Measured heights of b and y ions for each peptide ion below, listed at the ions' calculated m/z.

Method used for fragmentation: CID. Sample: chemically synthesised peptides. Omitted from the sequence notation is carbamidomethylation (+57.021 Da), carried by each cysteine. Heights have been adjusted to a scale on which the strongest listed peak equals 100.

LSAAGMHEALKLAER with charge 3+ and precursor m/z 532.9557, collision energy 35
175.119 1 y_1
201.123 5 b_2
272.160 2 b_3
343.198 2 b_4
375.199 3 y_3
400.219 4 b_5
465.274 2 y_8++
488.283 7 y_4
599.324 8 y_10++
611.834 3 b_12++
616.378 3 y_5
627.835 31 y_11++
663.353 24 y_12++
668.318 1 b_7
698.872 100 y_13++
711.874 1 b_14++
742.388 57 y_14++
800.499 2 y_7
981.482 2 b_10

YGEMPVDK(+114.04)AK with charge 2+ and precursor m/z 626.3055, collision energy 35
221.092 7 b_2
350.135 32 b_3
386.222 7 y_6++
451.742 6 y_7++
460.288 7 y_3
481.175 23 b_4
516.263 2 y_8++
544.774 5 y_9++
575.315 7 y_4
674.383 3 y_5
677.296 3 b_6
771.436 100 y_6
792.323 4 b_7
902.476 17 y_7
1031.519 2 y_8
1034.461 2 b_8
1088.541 1 y_9
1105.498 3 b_9

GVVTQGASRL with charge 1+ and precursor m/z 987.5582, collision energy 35
503.294 6 y_5
613.330 12 b_7
631.352 12 y_6
732.400 12 y_7
831.468 12 y_8
856.464 100 b_9
930.537 6 y_9

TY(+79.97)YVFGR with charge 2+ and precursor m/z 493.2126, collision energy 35
175.119 2 y_1
232.140 21 y_2
345.085 64 b_2
379.209 61 y_3
478.277 24 y_4
508.148 27 b_3
607.216 24 b_4
641.341 100 y_5
754.285 5 b_5
884.370 7 y_6